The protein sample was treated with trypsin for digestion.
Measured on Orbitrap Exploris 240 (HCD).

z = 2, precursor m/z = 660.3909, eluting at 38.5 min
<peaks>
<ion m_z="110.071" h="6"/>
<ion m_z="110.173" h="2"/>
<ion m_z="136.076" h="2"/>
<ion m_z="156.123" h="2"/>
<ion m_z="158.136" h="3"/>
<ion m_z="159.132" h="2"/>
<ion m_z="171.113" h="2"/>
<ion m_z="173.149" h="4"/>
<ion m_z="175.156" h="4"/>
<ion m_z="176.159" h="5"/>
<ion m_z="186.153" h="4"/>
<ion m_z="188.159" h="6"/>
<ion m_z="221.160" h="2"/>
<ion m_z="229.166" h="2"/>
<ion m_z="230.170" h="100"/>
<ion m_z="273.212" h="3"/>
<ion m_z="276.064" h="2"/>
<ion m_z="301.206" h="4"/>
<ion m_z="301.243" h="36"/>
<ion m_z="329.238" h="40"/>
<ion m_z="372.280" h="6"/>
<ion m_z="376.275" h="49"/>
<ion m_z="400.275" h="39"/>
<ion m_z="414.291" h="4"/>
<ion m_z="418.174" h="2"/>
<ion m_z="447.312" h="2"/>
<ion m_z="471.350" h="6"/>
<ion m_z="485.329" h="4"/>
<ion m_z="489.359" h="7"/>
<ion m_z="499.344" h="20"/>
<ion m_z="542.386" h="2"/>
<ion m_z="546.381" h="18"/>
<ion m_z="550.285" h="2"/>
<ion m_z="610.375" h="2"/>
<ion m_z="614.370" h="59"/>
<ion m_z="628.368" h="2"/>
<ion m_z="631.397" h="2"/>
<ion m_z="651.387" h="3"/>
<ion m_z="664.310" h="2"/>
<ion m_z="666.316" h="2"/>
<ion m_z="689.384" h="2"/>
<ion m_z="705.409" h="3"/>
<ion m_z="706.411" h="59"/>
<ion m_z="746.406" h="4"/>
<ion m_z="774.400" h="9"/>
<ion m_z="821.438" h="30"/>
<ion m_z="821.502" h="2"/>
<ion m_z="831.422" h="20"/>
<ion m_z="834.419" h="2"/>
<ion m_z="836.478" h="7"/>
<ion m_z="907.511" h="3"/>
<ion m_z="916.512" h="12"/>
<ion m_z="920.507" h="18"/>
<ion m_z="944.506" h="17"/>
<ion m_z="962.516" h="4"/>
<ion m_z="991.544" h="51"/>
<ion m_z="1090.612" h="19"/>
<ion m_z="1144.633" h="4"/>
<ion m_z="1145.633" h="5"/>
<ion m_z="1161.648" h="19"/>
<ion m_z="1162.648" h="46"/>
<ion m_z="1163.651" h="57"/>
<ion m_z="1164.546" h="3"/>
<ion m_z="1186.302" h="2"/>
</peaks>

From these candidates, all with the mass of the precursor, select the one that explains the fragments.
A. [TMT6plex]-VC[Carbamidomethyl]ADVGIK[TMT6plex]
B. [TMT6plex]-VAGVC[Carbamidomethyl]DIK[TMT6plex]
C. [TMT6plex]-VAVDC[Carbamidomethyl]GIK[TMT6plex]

Choice C, [TMT6plex]-VAVDC[Carbamidomethyl]GIK[TMT6plex]. Per candidate, the matched b and y ions number 8 for A, 8 for B and 14 for C.

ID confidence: confident
Interpreted peaks:
376.275  y1+
489.359  y2+
546.381  y3+
706.411  y4+
821.438  y5+
920.507  y6+
991.544  y7+
329.238  b1+
400.275  b2+
499.344  b3+
614.370  b4+
774.400  b5+
831.422  b6+
944.506  b7+
689.384  y4-NH3+
301.243  a1+
372.280  a2+
471.350  a3+
746.406  a5+
916.512  a7+
651.387  p-H2O++
171.113  internal AV
276.064  internal DC[Carbamidomethyl]
230.170  tag ion